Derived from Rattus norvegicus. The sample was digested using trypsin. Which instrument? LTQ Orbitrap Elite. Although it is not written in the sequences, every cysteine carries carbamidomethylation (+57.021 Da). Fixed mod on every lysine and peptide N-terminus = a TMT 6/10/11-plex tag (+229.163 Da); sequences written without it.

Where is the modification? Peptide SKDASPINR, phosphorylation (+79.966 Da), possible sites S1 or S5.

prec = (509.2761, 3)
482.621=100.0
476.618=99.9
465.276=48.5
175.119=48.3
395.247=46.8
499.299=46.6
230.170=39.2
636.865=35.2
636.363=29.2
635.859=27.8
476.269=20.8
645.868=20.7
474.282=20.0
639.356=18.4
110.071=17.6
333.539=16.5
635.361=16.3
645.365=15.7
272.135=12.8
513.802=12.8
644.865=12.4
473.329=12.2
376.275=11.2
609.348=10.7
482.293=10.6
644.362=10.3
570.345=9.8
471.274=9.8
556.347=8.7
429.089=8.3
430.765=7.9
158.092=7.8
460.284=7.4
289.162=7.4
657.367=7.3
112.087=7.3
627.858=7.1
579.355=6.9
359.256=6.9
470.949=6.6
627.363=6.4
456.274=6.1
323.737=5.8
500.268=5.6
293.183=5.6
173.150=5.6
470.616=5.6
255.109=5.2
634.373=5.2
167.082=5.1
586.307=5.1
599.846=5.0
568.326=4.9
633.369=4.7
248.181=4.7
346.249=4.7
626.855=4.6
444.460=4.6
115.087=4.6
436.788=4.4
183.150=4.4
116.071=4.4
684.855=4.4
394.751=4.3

The evidence from b3(2+) at 395.247 and b4(2+) at 430.765 fits S5 and not S1. The peptide is SKDAS[Phospho]PINR; the site is S5.

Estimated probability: 99%
Labelled peaks:
y1	175.119
y2	289.162
y4	499.299
b3(2+)	395.247
b4(2+)	430.765
y1-17	158.092
y2-17	272.135
y6-98	639.356
b5-98(2+)	465.276
b6-98(2+)	513.802
b7-98(2+)	570.345
b8-98(2+)	627.363
prec-98(3+)	476.618
imm R-17	112.087
tag ion	230.170